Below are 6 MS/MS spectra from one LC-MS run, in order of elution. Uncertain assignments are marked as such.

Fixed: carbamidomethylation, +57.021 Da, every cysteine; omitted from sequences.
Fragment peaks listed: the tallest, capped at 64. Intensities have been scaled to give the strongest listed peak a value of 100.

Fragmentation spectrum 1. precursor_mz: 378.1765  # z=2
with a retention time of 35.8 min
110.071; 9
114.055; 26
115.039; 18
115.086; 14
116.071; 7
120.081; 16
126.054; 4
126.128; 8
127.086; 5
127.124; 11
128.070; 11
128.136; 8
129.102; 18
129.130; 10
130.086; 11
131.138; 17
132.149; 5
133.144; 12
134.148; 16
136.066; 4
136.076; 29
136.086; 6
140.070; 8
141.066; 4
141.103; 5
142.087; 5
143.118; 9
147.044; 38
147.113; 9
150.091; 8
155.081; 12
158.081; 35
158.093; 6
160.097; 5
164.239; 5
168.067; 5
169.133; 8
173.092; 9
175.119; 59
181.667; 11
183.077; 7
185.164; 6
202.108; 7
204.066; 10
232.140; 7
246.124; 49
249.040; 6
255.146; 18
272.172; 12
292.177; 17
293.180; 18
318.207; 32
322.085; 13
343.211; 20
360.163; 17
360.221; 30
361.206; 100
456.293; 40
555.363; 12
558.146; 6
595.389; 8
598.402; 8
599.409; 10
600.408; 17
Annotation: none
Rank 1: no reliable match

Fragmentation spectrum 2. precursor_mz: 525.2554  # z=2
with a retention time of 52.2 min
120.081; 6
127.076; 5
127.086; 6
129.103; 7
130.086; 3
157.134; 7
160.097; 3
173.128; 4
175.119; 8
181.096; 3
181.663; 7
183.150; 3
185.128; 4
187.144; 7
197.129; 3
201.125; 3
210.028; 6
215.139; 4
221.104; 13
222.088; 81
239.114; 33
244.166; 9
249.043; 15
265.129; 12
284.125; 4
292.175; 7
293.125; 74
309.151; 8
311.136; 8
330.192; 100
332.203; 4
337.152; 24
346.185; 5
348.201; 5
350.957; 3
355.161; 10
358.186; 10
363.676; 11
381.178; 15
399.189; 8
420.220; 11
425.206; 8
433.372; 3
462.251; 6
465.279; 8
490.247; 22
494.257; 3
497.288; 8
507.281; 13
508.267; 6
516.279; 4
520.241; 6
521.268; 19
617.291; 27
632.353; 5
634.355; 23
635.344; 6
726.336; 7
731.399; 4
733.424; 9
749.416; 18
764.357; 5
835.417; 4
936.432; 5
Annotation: none
Rank 1: no reliable match

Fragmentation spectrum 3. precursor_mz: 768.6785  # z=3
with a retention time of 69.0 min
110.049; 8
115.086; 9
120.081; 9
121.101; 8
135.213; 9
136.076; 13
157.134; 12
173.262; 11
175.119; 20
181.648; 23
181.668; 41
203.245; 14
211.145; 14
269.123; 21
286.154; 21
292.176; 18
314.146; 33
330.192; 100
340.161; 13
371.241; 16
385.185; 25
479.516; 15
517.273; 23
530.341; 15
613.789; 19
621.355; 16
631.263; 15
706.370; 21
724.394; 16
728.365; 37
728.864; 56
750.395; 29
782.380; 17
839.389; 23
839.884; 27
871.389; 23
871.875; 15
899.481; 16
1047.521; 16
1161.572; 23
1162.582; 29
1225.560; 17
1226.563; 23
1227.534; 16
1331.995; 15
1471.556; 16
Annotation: none
Rank 1: unidentified

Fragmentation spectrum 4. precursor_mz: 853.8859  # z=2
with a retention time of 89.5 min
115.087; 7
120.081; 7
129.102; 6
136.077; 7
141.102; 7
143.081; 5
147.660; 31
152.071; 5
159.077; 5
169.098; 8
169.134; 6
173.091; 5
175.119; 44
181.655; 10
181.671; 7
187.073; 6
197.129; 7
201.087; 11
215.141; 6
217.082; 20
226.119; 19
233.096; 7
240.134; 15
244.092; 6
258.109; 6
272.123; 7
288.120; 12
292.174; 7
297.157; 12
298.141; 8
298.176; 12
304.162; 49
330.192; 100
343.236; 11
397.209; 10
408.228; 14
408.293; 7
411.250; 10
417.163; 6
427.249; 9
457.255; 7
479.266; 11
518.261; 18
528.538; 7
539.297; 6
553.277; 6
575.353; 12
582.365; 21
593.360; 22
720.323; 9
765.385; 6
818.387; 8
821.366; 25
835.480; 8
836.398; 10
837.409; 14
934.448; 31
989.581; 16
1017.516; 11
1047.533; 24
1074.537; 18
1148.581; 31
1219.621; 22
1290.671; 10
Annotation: none
Rank 1: unassigned
A peptide near this m/z would explain some peaks: TDAEAATLITSDVDER [z=2] - 175.119 is y1+ | 217.082 is b2+ | 288.120 is b3+ | 304.162 is y2+ | 417.163 is b4+ | 821.366 is y7+ | 934.448 is y8+ | 1047.533 is y9+ | 1074.537 is b11+ | 1148.581 is y10+ | 1219.621 is y11+

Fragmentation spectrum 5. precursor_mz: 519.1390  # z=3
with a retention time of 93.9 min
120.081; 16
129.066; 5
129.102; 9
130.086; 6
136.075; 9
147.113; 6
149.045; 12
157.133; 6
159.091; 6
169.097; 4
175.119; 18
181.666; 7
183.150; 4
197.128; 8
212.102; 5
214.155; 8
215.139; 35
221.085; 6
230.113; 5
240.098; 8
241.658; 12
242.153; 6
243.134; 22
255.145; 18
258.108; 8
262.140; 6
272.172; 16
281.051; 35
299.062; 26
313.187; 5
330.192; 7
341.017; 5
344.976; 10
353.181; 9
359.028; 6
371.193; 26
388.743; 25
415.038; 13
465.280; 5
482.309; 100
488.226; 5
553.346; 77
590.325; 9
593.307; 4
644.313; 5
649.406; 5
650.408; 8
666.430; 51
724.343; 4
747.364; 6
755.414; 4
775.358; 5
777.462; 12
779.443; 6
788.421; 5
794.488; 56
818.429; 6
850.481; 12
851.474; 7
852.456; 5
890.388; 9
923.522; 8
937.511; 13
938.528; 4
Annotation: none
Rank 1: no peptide assigned
A peptide near this m/z would explain some peaks: LEQLAPLPR [z=2] - 175.119 is y1+ | 243.134 is b2+ | 272.172 is y2+ | 371.193 is b3+ | 482.309 is y4+ | 553.346 is y5+ | 666.430 is y6+ | 794.488 is y7+

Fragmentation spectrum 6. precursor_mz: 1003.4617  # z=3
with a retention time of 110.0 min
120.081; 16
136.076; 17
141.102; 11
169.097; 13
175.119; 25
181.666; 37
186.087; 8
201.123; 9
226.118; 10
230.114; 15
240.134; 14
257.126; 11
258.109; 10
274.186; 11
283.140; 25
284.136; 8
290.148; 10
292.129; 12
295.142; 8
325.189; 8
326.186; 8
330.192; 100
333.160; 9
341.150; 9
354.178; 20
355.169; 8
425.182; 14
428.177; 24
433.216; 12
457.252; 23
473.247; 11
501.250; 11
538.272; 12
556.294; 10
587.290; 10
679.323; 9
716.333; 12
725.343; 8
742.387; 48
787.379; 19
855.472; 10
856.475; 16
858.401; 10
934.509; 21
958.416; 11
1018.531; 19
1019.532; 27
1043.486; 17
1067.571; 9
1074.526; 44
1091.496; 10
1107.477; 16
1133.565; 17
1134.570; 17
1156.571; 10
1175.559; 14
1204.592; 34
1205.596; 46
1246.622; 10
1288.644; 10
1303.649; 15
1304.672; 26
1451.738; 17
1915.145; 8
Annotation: none
Rank 1: no peptide assigned

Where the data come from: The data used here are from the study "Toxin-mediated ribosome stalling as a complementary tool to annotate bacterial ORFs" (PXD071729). Sample origin: Mycobacterium tuberculosis H37Rv. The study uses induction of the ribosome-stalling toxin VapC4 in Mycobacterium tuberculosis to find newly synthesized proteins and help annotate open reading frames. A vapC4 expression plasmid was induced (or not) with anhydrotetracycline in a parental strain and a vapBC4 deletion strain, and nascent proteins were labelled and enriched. Digested with trypsin. The mass spectrometer used for acquisition was Orbitrap Eclipse.